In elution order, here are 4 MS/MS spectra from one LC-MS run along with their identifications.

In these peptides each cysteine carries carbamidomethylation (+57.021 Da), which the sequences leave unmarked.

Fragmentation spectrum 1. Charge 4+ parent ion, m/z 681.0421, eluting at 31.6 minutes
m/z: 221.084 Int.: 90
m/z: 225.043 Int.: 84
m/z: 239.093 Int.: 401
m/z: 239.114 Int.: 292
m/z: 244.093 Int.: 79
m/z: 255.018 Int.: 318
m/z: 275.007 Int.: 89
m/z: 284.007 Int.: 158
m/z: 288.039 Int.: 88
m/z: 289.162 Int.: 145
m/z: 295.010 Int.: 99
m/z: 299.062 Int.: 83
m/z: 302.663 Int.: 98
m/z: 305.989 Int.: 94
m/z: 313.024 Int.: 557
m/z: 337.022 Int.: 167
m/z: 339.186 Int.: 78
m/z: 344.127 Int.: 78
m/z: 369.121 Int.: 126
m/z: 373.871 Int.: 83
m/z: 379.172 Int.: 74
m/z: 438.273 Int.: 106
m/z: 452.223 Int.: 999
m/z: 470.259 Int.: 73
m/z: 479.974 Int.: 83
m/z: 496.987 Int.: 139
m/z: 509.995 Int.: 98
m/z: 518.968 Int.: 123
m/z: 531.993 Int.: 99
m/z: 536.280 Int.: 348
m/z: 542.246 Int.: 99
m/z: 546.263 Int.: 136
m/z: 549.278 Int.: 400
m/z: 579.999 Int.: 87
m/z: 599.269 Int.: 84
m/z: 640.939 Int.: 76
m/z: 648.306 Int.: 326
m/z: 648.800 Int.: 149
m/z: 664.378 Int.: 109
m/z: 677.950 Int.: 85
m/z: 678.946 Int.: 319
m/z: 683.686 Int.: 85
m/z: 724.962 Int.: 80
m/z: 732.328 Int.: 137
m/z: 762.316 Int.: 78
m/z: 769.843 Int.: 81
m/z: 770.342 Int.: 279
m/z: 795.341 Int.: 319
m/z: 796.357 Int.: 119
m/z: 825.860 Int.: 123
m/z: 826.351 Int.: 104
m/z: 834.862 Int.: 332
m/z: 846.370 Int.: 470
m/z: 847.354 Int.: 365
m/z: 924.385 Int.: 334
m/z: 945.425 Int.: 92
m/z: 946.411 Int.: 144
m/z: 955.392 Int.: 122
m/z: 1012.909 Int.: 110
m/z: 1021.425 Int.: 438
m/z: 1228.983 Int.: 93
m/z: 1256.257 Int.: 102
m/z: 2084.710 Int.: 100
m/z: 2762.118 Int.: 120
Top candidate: THVNPMDEEENEVNHVN[Deamidated]GEQENR
Estimated probability: 98%
Modifications: deamidation on N17
Elemental formula: C108H165N35O46S
Calculated monoisotopic mass: 2720.1369 Da
Cleavages seen: 15 of 22
Ion assignments:
m/z: 221.084 Int.: 90 none
m/z: 225.043 Int.: 84 none
m/z: 239.093 Int.: 401 none
m/z: 239.114 Int.: 292 b2
m/z: 244.093 Int.: 79 internal-EN
m/z: 255.018 Int.: 318 none
m/z: 275.007 Int.: 89 none
m/z: 284.007 Int.: 158 none
m/z: 288.039 Int.: 88 none
m/z: 289.162 Int.: 145 y2
m/z: 295.010 Int.: 99 none
m/z: 299.062 Int.: 83 none
m/z: 302.663 Int.: 98 none
m/z: 305.989 Int.: 94 none
m/z: 313.024 Int.: 557 none
m/z: 337.022 Int.: 167 none
m/z: 339.186 Int.: 78 none
m/z: 344.127 Int.: 78 internal-PMD
m/z: 369.121 Int.: 126 none
m/z: 373.871 Int.: 83 none
m/z: 379.172 Int.: 74 none
m/z: 438.273 Int.: 106 none
m/z: 452.223 Int.: 999 b4
m/z: 470.259 Int.: 73 none
m/z: 479.974 Int.: 83 none
m/z: 496.987 Int.: 139 none
m/z: 509.995 Int.: 98 none
m/z: 518.968 Int.: 123 none
m/z: 531.993 Int.: 99 none
m/z: 536.280 Int.: 348 none
m/z: 542.246 Int.: 99 y9++
m/z: 546.263 Int.: 136 y4
m/z: 549.278 Int.: 400 b5
m/z: 579.999 Int.: 87 none
m/z: 599.269 Int.: 84 y10++
m/z: 640.939 Int.: 76 none
m/z: 648.306 Int.: 326 none
m/z: 648.800 Int.: 149 y11++
m/z: 664.378 Int.: 109 none
m/z: 677.950 Int.: 85 none
m/z: 678.946 Int.: 319 none
m/z: 683.686 Int.: 85 none
m/z: 724.962 Int.: 80 y18+++
m/z: 732.328 Int.: 137 y6
m/z: 762.316 Int.: 78 none
m/z: 769.843 Int.: 81 none
m/z: 770.342 Int.: 279 y13++
m/z: 795.341 Int.: 319 b7
m/z: 796.357 Int.: 119 none
m/z: 825.860 Int.: 123 y14-H2O++
m/z: 826.351 Int.: 104 y14-NH3++
m/z: 834.862 Int.: 332 y14++
m/z: 846.370 Int.: 470 none
m/z: 847.354 Int.: 365 y7
m/z: 924.385 Int.: 334 b8
m/z: 945.425 Int.: 92 none
m/z: 946.411 Int.: 144 none
m/z: 955.392 Int.: 122 y16-NH3++
m/z: 1012.909 Int.: 110 y17-NH3++
m/z: 1021.425 Int.: 438 y17++
m/z: 1228.983 Int.: 93 none
m/z: 1256.257 Int.: 102 none
m/z: 2084.710 Int.: 100 none
m/z: 2762.118 Int.: 120 none

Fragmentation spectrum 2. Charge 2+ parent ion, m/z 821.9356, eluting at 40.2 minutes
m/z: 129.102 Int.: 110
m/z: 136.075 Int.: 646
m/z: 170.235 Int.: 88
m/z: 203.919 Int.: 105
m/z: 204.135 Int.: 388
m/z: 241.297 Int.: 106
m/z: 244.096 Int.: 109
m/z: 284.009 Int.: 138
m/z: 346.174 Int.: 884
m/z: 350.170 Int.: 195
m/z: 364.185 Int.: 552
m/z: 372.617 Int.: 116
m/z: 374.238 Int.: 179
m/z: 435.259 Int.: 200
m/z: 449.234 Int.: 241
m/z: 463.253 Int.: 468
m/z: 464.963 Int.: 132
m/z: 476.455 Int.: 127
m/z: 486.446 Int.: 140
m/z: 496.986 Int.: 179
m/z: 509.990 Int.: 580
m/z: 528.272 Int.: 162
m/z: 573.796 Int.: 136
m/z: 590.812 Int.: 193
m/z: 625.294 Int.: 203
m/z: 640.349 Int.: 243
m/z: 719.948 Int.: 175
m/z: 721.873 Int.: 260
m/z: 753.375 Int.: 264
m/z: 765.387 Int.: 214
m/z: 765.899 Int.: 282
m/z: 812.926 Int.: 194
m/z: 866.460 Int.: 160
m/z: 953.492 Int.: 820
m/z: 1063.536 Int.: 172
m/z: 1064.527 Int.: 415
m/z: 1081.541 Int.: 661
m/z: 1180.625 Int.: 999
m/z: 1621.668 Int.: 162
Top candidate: ISYVVQSLKEYEGK
Estimated probability: 99%
Modifications: none
Elemental formula: C75H119N17O24
Calculated monoisotopic mass: 1641.8614 Da
Cleavages seen: 10 of 13
Ion assignments:
m/z: 129.102 Int.: 110 y1-H2O
m/z: 136.075 Int.: 646 Y immonium
m/z: 170.235 Int.: 88 none
m/z: 203.919 Int.: 105 none
m/z: 204.135 Int.: 388 y2
m/z: 241.297 Int.: 106 none
m/z: 244.096 Int.: 109 none
m/z: 284.009 Int.: 138 none
m/z: 346.174 Int.: 884 b3-H2O
m/z: 350.170 Int.: 195 internal-SYV
m/z: 364.185 Int.: 552 b3
m/z: 372.617 Int.: 116 none
m/z: 374.238 Int.: 179 none
m/z: 435.259 Int.: 200 a4
m/z: 449.234 Int.: 241 none
m/z: 463.253 Int.: 468 b4
m/z: 464.963 Int.: 132 none
m/z: 476.455 Int.: 127 none
m/z: 486.446 Int.: 140 none
m/z: 496.986 Int.: 179 none
m/z: 509.990 Int.: 580 none
m/z: 528.272 Int.: 162 none
m/z: 573.796 Int.: 136 none
m/z: 590.812 Int.: 193 y10++
m/z: 625.294 Int.: 203 y5
m/z: 640.349 Int.: 243 y11++
m/z: 719.948 Int.: 175 none
m/z: 721.873 Int.: 260 y12++
m/z: 753.375 Int.: 264 y6
m/z: 765.387 Int.: 214 y13++
m/z: 765.899 Int.: 282 none
m/z: 812.926 Int.: 194 precursor-H2O++
m/z: 866.460 Int.: 160 y7
m/z: 953.492 Int.: 820 y8
m/z: 1063.536 Int.: 172 y9-H2O
m/z: 1064.527 Int.: 415 y9-NH3
m/z: 1081.541 Int.: 661 y9
m/z: 1180.625 Int.: 999 y10
m/z: 1621.668 Int.: 162 none

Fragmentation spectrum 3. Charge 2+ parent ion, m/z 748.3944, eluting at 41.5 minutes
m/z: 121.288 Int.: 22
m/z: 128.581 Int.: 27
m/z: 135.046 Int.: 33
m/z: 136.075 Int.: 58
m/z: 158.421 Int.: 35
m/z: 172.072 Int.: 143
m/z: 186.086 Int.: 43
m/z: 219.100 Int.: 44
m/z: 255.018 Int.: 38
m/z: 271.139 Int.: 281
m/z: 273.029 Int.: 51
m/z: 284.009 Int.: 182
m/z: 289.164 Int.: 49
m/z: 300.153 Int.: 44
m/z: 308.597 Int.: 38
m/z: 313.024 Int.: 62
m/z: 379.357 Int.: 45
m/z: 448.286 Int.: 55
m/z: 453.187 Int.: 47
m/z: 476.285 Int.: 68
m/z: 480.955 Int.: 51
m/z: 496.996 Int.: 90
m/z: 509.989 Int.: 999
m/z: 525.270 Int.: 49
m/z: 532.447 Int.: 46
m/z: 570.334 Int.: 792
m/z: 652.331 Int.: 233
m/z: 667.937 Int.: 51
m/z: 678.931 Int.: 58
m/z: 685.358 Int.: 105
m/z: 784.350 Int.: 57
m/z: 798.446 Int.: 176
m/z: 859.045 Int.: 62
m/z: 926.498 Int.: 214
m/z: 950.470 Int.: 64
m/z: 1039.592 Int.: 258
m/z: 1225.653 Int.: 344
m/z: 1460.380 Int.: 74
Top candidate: NGVN[Deamidated]ALQLDPALNR
Estimated probability: 99%
Modifications: deamidation on N4
Elemental formula: C63H106N20O22
Calculated monoisotopic mass: 1494.7791 Da
Cleavages seen: 8 of 13
Ion assignments:
m/z: 121.288 Int.: 22 none
m/z: 128.581 Int.: 27 none
m/z: 135.046 Int.: 33 none
m/z: 136.075 Int.: 58 none
m/z: 158.421 Int.: 35 none
m/z: 172.072 Int.: 143 b2
m/z: 186.086 Int.: 43 none
m/z: 219.100 Int.: 44 none
m/z: 255.018 Int.: 38 none
m/z: 271.139 Int.: 281 b3
m/z: 273.029 Int.: 51 none
m/z: 284.009 Int.: 182 none
m/z: 289.164 Int.: 49 y2
m/z: 300.153 Int.: 44 internal-N[Deamidated]AL
m/z: 308.597 Int.: 38 none
m/z: 313.024 Int.: 62 none
m/z: 379.357 Int.: 45 none
m/z: 448.286 Int.: 55 none
m/z: 453.187 Int.: 47 none
m/z: 476.285 Int.: 68 none
m/z: 480.955 Int.: 51 none
m/z: 496.996 Int.: 90 none
m/z: 509.989 Int.: 999 none
m/z: 525.270 Int.: 49 none
m/z: 532.447 Int.: 46 none
m/z: 570.334 Int.: 792 y5
m/z: 652.331 Int.: 233 none
m/z: 667.937 Int.: 51 none
m/z: 678.931 Int.: 58 none
m/z: 685.358 Int.: 105 y6
m/z: 784.350 Int.: 57 none
m/z: 798.446 Int.: 176 y7
m/z: 859.045 Int.: 62 none
m/z: 926.498 Int.: 214 y8
m/z: 950.470 Int.: 64 none
m/z: 1039.592 Int.: 258 y9
m/z: 1225.653 Int.: 344 y11
m/z: 1460.380 Int.: 74 none

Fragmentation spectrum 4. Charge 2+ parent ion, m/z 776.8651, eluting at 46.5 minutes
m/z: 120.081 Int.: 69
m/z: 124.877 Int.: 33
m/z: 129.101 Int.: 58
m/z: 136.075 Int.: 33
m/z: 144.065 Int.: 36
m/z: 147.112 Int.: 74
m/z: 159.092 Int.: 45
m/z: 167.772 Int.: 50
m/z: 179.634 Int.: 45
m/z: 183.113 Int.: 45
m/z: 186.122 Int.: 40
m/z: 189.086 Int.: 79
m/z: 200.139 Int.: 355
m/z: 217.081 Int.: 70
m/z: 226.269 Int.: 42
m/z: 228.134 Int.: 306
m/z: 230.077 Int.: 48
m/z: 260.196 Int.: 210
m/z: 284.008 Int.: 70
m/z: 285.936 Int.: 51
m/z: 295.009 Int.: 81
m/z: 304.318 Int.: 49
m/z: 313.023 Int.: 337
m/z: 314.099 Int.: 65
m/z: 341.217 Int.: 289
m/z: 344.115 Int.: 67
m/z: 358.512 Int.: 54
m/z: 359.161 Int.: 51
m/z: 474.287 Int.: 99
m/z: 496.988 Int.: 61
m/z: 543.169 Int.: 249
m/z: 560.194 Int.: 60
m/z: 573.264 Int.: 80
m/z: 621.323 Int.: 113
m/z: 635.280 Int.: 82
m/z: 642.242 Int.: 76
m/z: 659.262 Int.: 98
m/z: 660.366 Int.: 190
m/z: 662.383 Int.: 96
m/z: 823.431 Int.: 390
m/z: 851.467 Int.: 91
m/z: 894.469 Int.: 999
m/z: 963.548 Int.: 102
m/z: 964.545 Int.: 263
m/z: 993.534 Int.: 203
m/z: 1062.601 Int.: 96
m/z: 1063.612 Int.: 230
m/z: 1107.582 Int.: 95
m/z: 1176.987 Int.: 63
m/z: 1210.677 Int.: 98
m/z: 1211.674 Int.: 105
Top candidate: DTN[Deamidated]NNVAYWDVLK
Estimated probability: 90%
Alternatives: DTNN[Deamidated]NVAYWDVLK (confidence 10%)
The doubt is over which residue is modified.
Modifications: deamidation on N3
Elemental formula: C69H101N17O24
Calculated monoisotopic mass: 1551.7205 Da
Cleavages seen: 9 of 12
Ion assignments (top candidate):
m/z: 120.081 Int.: 69 none
m/z: 124.877 Int.: 33 none
m/z: 129.101 Int.: 58 y1-H2O
m/z: 136.075 Int.: 33 Y immonium
m/z: 144.065 Int.: 36 none
m/z: 147.112 Int.: 74 y1
m/z: 159.092 Int.: 45 W immonium
m/z: 167.772 Int.: 50 none
m/z: 179.634 Int.: 45 none
m/z: 183.113 Int.: 45 none
m/z: 186.122 Int.: 40 none
m/z: 189.086 Int.: 79 a2
m/z: 200.139 Int.: 355 none
m/z: 217.081 Int.: 70 b2
m/z: 226.269 Int.: 42 none
m/z: 228.134 Int.: 306 none
m/z: 230.077 Int.: 48 internal-N[Deamidated]N
m/z: 260.196 Int.: 210 y2
m/z: 284.008 Int.: 70 none
m/z: 285.936 Int.: 51 none
m/z: 295.009 Int.: 81 none
m/z: 304.318 Int.: 49 none
m/z: 313.023 Int.: 337 none
m/z: 314.099 Int.: 65 b3-H2O
m/z: 341.217 Int.: 289 none
m/z: 344.115 Int.: 67 internal-N[Deamidated]NN
m/z: 358.512 Int.: 54 none
m/z: 359.161 Int.: 51 none
m/z: 474.287 Int.: 99 y4
m/z: 496.988 Int.: 61 none
m/z: 543.169 Int.: 249 b5-NH3
m/z: 560.194 Int.: 60 b5
m/z: 573.264 Int.: 80 none
m/z: 621.323 Int.: 113 none
m/z: 635.280 Int.: 82 none
m/z: 642.242 Int.: 76 b6-NH3
m/z: 659.262 Int.: 98 b6
m/z: 660.366 Int.: 190 y5
m/z: 662.383 Int.: 96 none
m/z: 823.431 Int.: 390 y6
m/z: 851.467 Int.: 91 none
m/z: 894.469 Int.: 999 y7
m/z: 963.548 Int.: 102 none
m/z: 964.545 Int.: 263 none
m/z: 993.534 Int.: 203 y8
m/z: 1062.601 Int.: 96 none
m/z: 1063.612 Int.: 230 none
m/z: 1107.582 Int.: 95 y9
m/z: 1176.987 Int.: 63 none
m/z: 1210.677 Int.: 98 none
m/z: 1211.674 Int.: 105 none

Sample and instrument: The biological source of the sample is Homo sapiens. The digestion used trypsin. Peptide fragmentation: HCD.